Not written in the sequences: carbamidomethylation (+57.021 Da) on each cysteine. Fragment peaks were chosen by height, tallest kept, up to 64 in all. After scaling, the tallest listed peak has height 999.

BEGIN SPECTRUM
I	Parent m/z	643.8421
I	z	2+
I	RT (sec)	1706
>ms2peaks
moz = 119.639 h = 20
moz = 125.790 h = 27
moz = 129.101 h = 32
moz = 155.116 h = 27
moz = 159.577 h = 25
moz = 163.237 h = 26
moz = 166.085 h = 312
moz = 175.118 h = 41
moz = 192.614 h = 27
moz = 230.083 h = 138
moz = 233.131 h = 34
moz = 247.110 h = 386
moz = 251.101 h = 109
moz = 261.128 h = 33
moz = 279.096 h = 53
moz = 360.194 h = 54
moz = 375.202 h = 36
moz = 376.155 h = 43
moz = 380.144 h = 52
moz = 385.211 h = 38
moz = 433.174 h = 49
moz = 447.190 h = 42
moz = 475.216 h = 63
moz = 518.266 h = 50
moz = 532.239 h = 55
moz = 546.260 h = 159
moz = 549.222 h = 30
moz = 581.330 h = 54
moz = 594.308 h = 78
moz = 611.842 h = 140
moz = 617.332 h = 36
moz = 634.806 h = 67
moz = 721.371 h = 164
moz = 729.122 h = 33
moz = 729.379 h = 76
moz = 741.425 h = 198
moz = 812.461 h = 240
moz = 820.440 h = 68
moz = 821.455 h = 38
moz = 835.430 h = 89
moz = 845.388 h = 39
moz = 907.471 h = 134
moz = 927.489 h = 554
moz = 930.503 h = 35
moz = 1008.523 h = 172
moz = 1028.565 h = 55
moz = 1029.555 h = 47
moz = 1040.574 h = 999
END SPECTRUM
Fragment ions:
175.118,y1
375.202,y3
741.425,y7
812.461,y8
927.489,y9
1040.574,y10
594.308,y11²⁺
247.110,b2
360.194,b3
475.216,b4
546.260,b5
581.330,b6-CH4SO
518.266,a5
611.842,precursor-CH4SO²⁺
233.131,int M[Oxidation]I-CO
261.128,int M[Oxidation]I
376.155,int M[Oxidation]ID
447.190,int M[Oxidation]IDA
Potential peptides: {"VM[Oxidation]IDAVPVAAER": "high"}
Mods: oxidation on M2
Chemical formula: C55H95N15O18S
Calculated monoisotopic mass: 1285.6700 Da
Error: -0.3 ppm
Bond coverage: 7 of 11
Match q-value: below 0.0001
Order not fixed by the main ion series: V6-A9, A10-E11

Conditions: Organism: Ferrimicrobium acidiphilum DSM 19497. The sample: strain: DSM 19497; material: cells. Enzyme used for proteolysis: trypsin. Instrument = Orbitrap Fusion; fragmentation = HCD.